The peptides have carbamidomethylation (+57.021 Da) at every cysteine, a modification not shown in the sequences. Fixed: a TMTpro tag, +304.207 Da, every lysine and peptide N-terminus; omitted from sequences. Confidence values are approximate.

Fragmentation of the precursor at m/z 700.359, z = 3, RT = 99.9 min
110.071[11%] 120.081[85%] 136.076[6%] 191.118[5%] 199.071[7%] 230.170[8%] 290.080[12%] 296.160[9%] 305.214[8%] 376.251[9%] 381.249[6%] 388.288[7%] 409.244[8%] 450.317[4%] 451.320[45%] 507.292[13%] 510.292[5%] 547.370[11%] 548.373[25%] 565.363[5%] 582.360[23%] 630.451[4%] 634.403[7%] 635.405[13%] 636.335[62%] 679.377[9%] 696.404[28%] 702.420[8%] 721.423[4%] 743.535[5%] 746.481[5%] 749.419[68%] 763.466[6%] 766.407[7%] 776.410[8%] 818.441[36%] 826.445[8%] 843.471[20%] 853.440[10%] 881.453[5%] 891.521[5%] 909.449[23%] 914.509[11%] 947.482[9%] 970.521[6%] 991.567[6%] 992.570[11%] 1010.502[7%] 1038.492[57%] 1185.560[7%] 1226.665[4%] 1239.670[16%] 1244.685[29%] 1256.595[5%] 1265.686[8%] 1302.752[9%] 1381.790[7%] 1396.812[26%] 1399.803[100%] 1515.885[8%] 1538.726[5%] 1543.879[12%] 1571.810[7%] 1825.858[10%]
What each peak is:
| m/z | ion |
|---|---|
| 451.320 | y1 +K |
| 582.360 | y2 +M |
| 696.404 | y3 +N |
| 843.471 | y4 +F |
| 914.509 | y5 +A |
| 376.251 | b1 +A |
| 507.292 | b2 +M |
| 636.335 | b3 +E |
| 749.419 | b4 +L |
| 909.449 | b5 +C |
| 1038.492 | b6 +E |
| 1185.560 | b7 +F |
| 1256.595 | b8 +A |
| 679.377 | y3-NH3 |
| 826.445 | y4-NH3 |
| 721.423 | a4 |
| 881.453 | a5 |
| 1010.502 | a6 |
| 290.080 | internal-CE |
| 120.081 | immonium F |
| 305.214 | intact tag |
Likeliest peptide: AMELCEFAFNMK
Posterior probability: 99%
Alternative assignments: -
Share of listed intensity explained: 50%
Backbone bonds with an ion: 11 of 11
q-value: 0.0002

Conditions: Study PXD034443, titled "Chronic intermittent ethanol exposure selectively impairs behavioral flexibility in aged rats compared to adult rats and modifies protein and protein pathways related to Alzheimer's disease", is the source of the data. This one is from Rattus norvegicus. Recorded for this sample: material: hippocampus; time: young adult (8 weeks old at start); tmt mix: ethanol gavage and water gavage rats; fraction: 8. The protease used was trypsin. Instrument of acquisition: Q Exactive HF.